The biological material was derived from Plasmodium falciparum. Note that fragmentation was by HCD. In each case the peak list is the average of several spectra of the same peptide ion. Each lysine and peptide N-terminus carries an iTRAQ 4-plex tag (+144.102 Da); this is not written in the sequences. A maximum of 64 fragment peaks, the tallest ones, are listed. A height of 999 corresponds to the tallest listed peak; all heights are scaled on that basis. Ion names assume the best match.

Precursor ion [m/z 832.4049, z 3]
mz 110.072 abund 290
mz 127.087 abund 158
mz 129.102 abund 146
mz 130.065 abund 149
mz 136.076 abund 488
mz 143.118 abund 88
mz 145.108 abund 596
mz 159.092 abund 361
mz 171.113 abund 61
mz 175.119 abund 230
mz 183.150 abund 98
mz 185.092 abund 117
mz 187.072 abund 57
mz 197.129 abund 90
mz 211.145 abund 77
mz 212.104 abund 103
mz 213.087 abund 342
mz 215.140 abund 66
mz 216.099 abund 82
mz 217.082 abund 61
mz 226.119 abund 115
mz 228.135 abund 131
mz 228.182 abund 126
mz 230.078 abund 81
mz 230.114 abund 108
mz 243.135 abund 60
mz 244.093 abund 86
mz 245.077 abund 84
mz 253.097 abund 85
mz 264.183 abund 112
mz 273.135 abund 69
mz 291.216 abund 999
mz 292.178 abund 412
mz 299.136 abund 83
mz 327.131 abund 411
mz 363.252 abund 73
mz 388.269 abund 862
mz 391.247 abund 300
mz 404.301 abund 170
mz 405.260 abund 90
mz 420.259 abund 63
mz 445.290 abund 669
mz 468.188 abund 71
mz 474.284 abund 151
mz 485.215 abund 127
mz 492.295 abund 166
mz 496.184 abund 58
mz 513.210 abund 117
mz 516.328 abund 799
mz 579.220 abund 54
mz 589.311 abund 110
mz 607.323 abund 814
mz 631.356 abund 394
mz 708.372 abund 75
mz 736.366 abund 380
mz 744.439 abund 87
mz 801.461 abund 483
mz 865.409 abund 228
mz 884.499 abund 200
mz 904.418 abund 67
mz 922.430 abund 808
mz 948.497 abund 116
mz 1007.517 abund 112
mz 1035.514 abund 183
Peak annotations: 291.216: y1 +K, 388.269: y2 +P, 445.290: y3 +G, 516.328: y4 +A, 631.356: y5 +D, 744.439: y6 +L, 801.461: y7 +G, 948.497: y8 +M[Oxidation], 292.178: b1 +F, 391.247: b2 +V, 492.295: b3 +T, 607.323: b4 +D, 736.366: b5 +E, 865.409: b6 +E, 922.430: b7 +G, 1035.514: b8 +I, 884.499: y8-CH4SO, 474.284: b3-H2O, 589.311: b4-H2O, 904.418: b7-H2O, 264.183: a1, 363.252: a2, 708.372: a5, 1007.517: a8, 143.118: internal-GI-CO, 171.113: internal-GI, 183.150: internal-IP-CO, 185.092: internal-PD-CO, 187.072: internal-EG, 211.145: internal-IP, 213.087: internal-PD, 217.082: internal-TD, 226.119: internal-AGP, 230.078: internal-DN, 244.093: internal-DAG, 245.077: internal-DE, 327.131: internal-PDN, 513.210: internal-PDNW, 159.092: imm W, 145.108: whole tag
What it could be:
1. FVTDEEGIPDNWM[Oxidation]GLDAGPK | 95%
2. FVTDEEGIPDNW[Oxidation]MGLDAGPK | 5%